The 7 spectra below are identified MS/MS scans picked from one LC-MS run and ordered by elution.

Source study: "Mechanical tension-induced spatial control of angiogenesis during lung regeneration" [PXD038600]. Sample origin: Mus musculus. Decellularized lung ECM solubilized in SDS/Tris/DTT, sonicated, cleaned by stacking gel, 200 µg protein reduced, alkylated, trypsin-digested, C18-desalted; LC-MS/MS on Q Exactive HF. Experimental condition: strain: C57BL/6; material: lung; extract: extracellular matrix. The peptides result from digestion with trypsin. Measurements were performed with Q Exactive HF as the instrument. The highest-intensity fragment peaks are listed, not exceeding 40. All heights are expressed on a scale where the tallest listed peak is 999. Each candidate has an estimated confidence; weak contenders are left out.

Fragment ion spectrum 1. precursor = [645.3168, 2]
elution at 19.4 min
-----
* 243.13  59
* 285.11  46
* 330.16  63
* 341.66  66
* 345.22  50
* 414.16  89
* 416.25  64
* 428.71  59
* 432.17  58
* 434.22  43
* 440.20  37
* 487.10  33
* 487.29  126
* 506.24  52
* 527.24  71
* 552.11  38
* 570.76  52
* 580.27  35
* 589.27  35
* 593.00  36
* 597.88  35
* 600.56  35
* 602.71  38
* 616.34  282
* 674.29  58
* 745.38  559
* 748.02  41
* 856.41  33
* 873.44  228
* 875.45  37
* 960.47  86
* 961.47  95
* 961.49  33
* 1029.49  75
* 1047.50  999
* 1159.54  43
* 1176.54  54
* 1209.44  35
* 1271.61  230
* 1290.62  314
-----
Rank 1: LESSQEEAAGLR [confident]
Interpreted peaks:
-----
* 243.13  59 <b2>
* 285.11  46 <?>
* 330.16  63 <b3>
* 341.66  66 <?>
* 345.22  50 <y3>
* 414.16  89 <?>
* 416.25  64 <y4>
* 428.71  59 <y8-NH3^2+>
* 432.17  58 <internal ESSQ>
* 434.22  43 <?>
* 440.20  37 <?>
* 487.10  33 <?>
* 487.29  126 <y5>
* 506.24  52 <?>
* 527.24  71 <b5-H2O>
* 552.11  38 <?>
* 570.76  52 <?>
* 580.27  35 <?>
* 589.27  35 <?>
* 593.00  36 <?>
* 597.88  35 <?>
* 600.56  35 <?>
* 602.71  38 <?>
* 616.34  282 <y6>
* 674.29  58 <b6>
* 745.38  559 <y7>
* 748.02  41 <?>
* 856.41  33 <y8-NH3>
* 873.44  228 <y8>
* 875.45  37 <?>
* 960.47  86 <y9>
* 961.47  95 <y9 iso1>
* 961.49  33 <?>
* 1029.49  75 <y10-H2O>
* 1047.50  999 <y10>
* 1159.54  43 <?>
* 1176.54  54 <y11>
* 1209.44  35 <?>
* 1271.61  230 <?>
* 1290.62  314 <?>
-----

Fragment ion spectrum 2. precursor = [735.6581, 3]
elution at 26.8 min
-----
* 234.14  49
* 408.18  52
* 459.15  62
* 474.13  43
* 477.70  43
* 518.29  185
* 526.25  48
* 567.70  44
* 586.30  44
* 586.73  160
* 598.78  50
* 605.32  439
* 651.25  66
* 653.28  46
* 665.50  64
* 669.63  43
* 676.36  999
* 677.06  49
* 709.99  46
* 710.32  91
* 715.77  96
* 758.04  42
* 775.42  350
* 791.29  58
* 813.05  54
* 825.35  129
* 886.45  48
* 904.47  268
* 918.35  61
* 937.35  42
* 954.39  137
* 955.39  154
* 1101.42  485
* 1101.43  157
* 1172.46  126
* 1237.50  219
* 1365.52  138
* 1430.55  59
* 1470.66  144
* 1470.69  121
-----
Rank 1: [Gln->pyro-Glu]-QAQQDRDEM[Oxidation]AEEVASGNLSK [confident]
Interpreted peaks:
-----
* 234.14  49 <y2>
* 408.18  52 <?>
* 459.15  62 <?>
* 474.13  43 <?>
* 477.70  43 <b8^2+>
* 518.29  185 <y5>
* 526.25  48 <?>
* 567.70  44 <?>
* 586.30  44 <?>
* 586.73  160 <b10^2+>
* 598.78  50 <?>
* 605.32  439 <y6>
* 651.25  66 <b11^2+>
* 653.28  46 <?>
* 665.50  64 <?>
* 669.63  43 <?>
* 676.36  999 <y7>
* 677.06  49 <?>
* 709.99  46 <?>
* 710.32  91 <b6>
* 715.77  96 <b12^2+>
* 758.04  42 <?>
* 775.42  350 <y8>
* 791.29  58 <?>
* 813.05  54 <?>
* 825.35  129 <b7>
* 886.45  48 <y9-H2O>
* 904.47  268 <y9>
* 918.35  61 <?>
* 937.35  42 <b8-NH3>
* 954.39  137 <b8>
* 955.39  154 <b8 iso1>
* 1101.42  485 <?>
* 1101.43  157 <b9>
* 1172.46  126 <b10>
* 1237.50  219 <b11-CH4SO>
* 1365.52  138 <?>
* 1430.55  59 <b12>
* 1470.66  144 <?>
* 1470.69  121 <?>
-----

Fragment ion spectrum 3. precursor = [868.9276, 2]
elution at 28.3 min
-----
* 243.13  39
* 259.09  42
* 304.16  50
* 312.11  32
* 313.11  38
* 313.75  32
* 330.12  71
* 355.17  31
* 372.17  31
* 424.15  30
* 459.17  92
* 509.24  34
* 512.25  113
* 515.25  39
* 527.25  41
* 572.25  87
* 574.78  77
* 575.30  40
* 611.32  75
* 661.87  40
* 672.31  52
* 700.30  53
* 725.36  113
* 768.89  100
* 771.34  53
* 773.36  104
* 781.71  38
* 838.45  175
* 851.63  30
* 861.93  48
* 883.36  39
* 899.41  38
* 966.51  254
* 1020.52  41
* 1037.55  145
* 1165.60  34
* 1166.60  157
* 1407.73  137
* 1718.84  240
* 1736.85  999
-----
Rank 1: EAEELQAQLNVAHER [confident]
Interpreted peaks:
-----
* 243.13  39 <?>
* 259.09  42 <?>
* 304.16  50 <y2>
* 312.11  32 <b3-H2O>
* 313.11  38 <?>
* 313.75  32 <?>
* 330.12  71 <b3>
* 355.17  31 <?>
* 372.17  31 <internal EEL>
* 424.15  30 <?>
* 459.17  92 <b4>
* 509.24  34 <?>
* 512.25  113 <y4>
* 515.25  39 <?>
* 527.25  41 <?>
* 572.25  87 <b5>
* 574.78  77 <y10-NH3^2+>
* 575.30  40 <?>
* 611.32  75 <y5>
* 661.87  40 <?>
* 672.31  52 <a6>
* 700.30  53 <b6>
* 725.36  113 <y6>
* 768.89  100 <y13^2+>
* 771.34  53 <b7>
* 773.36  104 <b14-NH3^2+>
* 781.71  38 <?>
* 838.45  175 <y7>
* 851.63  30 <?>
* 861.93  48 <?>
* 883.36  39 <?>
* 899.41  38 <b8>
* 966.51  254 <y8>
* 1020.52  41 <y9-NH3>
* 1037.55  145 <y9>
* 1165.60  34 <y10>
* 1166.60  157 <?>
* 1407.73  137 <y12>
* 1718.84  240 <?>
* 1736.85  999 <precursor>
-----

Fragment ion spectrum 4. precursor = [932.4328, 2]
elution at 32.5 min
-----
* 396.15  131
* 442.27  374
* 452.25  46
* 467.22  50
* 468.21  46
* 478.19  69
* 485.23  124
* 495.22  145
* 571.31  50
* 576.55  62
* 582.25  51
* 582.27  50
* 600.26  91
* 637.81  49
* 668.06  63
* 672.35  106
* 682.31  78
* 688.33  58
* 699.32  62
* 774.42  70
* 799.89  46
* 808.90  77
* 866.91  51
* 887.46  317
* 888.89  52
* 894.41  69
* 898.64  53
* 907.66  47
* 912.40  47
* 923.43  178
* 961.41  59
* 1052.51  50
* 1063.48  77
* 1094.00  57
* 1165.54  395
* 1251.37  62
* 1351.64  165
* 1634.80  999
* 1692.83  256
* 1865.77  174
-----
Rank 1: NDPSVSVDYNTTEPAVR [confident]
Interpreted peaks:
-----
* 396.15  131 <b4-H2O>
* 442.27  374 <y4>
* 452.25  46 <?>
* 467.22  50 <?>
* 468.21  46 <?>
* 478.19  69 <?>
* 485.23  124 <?>
* 495.22  145 <b5-H2O>
* 571.31  50 <y5>
* 576.55  62 <?>
* 582.25  51 <b6-H2O>
* 582.27  50 <?>
* 600.26  91 <b6>
* 637.81  49 <?>
* 668.06  63 <?>
* 672.35  106 <y6>
* 682.31  78 <b7-NH3>
* 688.33  58 <?>
* 699.32  62 <b7>
* 774.42  70 <?>
* 799.89  46 <?>
* 808.90  77 <y15-H2O^2+>
* 866.91  51 <y16-NH3^2+>
* 887.46  317 <y8>
* 888.89  52 <?>
* 894.41  69 <?>
* 898.64  53 <?>
* 907.66  47 <?>
* 912.40  47 <?>
* 923.43  178 <precursor-H2O^2+>
* 961.41  59 <?>
* 1052.51  50 <?>
* 1063.48  77 <?>
* 1094.00  57 <?>
* 1165.54  395 <y10>
* 1251.37  62 <?>
* 1351.64  165 <y12>
* 1634.80  999 <y15>
* 1692.83  256 <?>
* 1865.77  174 <?>
-----

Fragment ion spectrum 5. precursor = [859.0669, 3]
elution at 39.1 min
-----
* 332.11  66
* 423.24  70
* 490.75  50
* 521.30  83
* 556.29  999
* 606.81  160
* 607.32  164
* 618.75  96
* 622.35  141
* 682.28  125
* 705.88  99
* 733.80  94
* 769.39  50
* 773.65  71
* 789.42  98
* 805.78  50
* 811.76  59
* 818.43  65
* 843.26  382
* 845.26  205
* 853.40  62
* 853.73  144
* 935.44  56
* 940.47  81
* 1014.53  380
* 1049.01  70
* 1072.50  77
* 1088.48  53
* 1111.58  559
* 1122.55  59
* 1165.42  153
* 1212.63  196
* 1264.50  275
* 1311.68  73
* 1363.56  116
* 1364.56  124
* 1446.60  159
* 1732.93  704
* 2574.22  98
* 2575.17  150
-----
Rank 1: SDEFGC[Carbamidomethyl]M[Oxidation]PPQVVTPPQQSIQASR [probable]
Interpreted peaks:
-----
* 332.11  66 <b3>
* 423.24  70 <?>
* 490.75  50 <?>
* 521.30  83 <?>
* 556.29  999 <y10^2+>
* 606.81  160 <y11^2+>
* 607.32  164 <y11^2+ iso1>
* 618.75  96 <?>
* 622.35  141 <internal PPQVVT>
* 682.28  125 <?>
* 705.88  99 <y13^2+>
* 733.80  94 <?>
* 769.39  50 <?>
* 773.65  71 <?>
* 789.42  98 <y7>
* 805.78  50 <?>
* 811.76  59 <?>
* 818.43  65 <y15^2+>
* 843.26  382 <b7>
* 845.26  205 <?>
* 853.40  62 <precursor-NH3^3+>
* 853.73  144 <precursor-NH3^3+ iso1>
* 935.44  56 <?>
* 940.47  81 <y17^2+>
* 1014.53  380 <y9>
* 1049.01  70 <y19^2+>
* 1072.50  77 <?>
* 1088.48  53 <?>
* 1111.58  559 <y10>
* 1122.55  59 <y20^2+>
* 1165.42  153 <b10>
* 1212.63  196 <y11>
* 1264.50  275 <b11>
* 1311.68  73 <y12>
* 1363.56  116 <b12>
* 1364.56  124 <b12 iso1>
* 1446.60  159 <b13-H2O>
* 1732.93  704 <y16>
* 2574.22  98 <?>
* 2575.17  150 <precursor>
-----

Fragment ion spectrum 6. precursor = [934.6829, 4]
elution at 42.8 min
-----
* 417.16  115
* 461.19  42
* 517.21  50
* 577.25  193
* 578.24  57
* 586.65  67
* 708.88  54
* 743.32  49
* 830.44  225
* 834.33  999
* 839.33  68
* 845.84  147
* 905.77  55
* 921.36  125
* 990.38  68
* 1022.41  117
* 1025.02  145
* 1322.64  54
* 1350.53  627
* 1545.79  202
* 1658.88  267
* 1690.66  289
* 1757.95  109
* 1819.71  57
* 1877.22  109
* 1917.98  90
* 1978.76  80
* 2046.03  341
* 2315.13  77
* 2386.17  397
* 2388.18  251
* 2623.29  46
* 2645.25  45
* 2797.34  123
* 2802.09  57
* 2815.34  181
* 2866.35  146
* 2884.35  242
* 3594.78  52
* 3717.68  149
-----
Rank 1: LSAHAHTLSLTGINELVC[Carbamidomethyl]GAPGDAPC[Carbamidomethyl]ATSPC[Carbamidomethyl]GGAGC[Carbamidomethyl]R [probable]
Interpreted peaks:
-----
* 417.16  115 <?>
* 461.19  42 <y9^2+>
* 517.21  50 <?>
* 577.25  193 <y6>
* 578.24  57 <?>
* 586.65  67 <b17^3+>
* 708.88  54 <b14^2+>
* 743.32  49 <?>
* 830.44  225 <?>
* 834.33  999 <y8>
* 839.33  68 <?>
* 845.84  147 <y17^2+>
* 905.77  55 <?>
* 921.36  125 <y9>
* 990.38  68 <?>
* 1022.41  117 <y10>
* 1025.02  145 <?>
* 1322.64  54 <?>
* 1350.53  627 <y13>
* 1545.79  202 <b15>
* 1658.88  267 <b16>
* 1690.66  289 <y17>
* 1757.95  109 <b17>
* 1819.71  57 <?>
* 1877.22  109 <?>
* 1917.98  90 <b18>
* 1978.76  80 <y20>
* 2046.03  341 <b20>
* 2315.13  77 <b23>
* 2386.17  397 <b24>
* 2388.18  251 <?>
* 2623.29  46 <?>
* 2645.25  45 <?>
* 2797.34  123 <b28-H2O>
* 2802.09  57 <?>
* 2815.34  181 <b28>
* 2866.35  146 <?>
* 2884.35  242 <b29-H2O>
* 3594.78  52 <?>
* 3717.68  149 <?>
-----

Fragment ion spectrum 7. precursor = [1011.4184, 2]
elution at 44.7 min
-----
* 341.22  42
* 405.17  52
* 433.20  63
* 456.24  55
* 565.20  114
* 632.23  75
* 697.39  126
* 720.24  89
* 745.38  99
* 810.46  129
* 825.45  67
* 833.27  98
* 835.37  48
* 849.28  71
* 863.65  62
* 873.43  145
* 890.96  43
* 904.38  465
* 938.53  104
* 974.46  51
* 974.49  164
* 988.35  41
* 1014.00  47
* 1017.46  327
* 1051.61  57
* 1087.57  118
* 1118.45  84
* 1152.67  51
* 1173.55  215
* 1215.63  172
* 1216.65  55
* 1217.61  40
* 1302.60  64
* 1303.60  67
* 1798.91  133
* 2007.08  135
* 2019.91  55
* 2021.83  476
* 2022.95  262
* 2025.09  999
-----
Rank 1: GC[Carbamidomethyl]DC[Carbamidomethyl]NLEGVLPEIC[Carbamidomethyl]DDR [probable]
Interpreted peaks:
-----
* 341.22  42 <?>
* 405.17  52 <y3>
* 433.20  63 <?>
* 456.24  55 <?>
* 565.20  114 <y4>
* 632.23  75 <?>
* 697.39  126 <?>
* 720.24  89 <b6>
* 745.38  99 <?>
* 810.46  129 <?>
* 825.45  67 <?>
* 833.27  98 <?>
* 835.37  48 <?>
* 849.28  71 <b7>
* 863.65  62 <?>
* 873.43  145 <?>
* 890.96  43 <?>
* 904.38  465 <y7>
* 938.53  104 <?>
* 974.46  51 <?>
* 974.49  164 <?>
* 988.35  41 <b9-NH3>
* 1014.00  47 <?>
* 1017.46  327 <y8>
* 1051.61  57 <?>
* 1087.57  118 <?>
* 1118.45  84 <b10>
* 1152.67  51 <?>
* 1173.55  215 <y10>
* 1215.63  172 <?>
* 1216.65  55 <?>
* 1217.61  40 <?>
* 1302.60  64 <y11>
* 1303.60  67 <y11 iso1>
* 1798.91  133 <?>
* 2007.08  135 <?>
* 2019.91  55 <?>
* 2021.83  476 <precursor>
* 2022.95  262 <?>
* 2025.09  999 <?>
-----